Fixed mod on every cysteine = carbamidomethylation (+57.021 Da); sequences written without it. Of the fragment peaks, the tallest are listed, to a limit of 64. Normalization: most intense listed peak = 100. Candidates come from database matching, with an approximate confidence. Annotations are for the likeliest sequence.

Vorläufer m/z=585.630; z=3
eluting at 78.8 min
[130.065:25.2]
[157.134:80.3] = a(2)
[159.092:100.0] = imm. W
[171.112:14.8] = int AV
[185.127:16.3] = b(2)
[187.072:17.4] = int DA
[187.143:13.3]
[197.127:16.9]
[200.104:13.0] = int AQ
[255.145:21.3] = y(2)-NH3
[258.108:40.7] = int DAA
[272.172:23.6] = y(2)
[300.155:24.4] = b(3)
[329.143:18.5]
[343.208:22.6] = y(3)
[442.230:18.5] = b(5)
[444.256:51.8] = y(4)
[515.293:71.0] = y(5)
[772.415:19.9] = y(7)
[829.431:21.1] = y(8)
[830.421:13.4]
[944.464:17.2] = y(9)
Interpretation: ALDAAVAAQDGWAATAPR
Assignment confidence: 0.99
Modifications: none
Formula: C76H119N23O25
Calculated mass: 1753.8747 Da
Intensity explained: 87%
Bond coverage: 10 of 17
Protein match: NAD-dependent succinate-semialdehyde dehydrogenase (NMQ05_14295, A0ACD4B3R4)
Order not fixed by the main ion series: A1-L2, V6-Q9, W12-A13, P17-R18

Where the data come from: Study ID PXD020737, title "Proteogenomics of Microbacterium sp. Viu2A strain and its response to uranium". The biological source of the sample is Microbacterium sp. Peptides were generated by digestion with trypsin. Acquired on Q Exactive HF.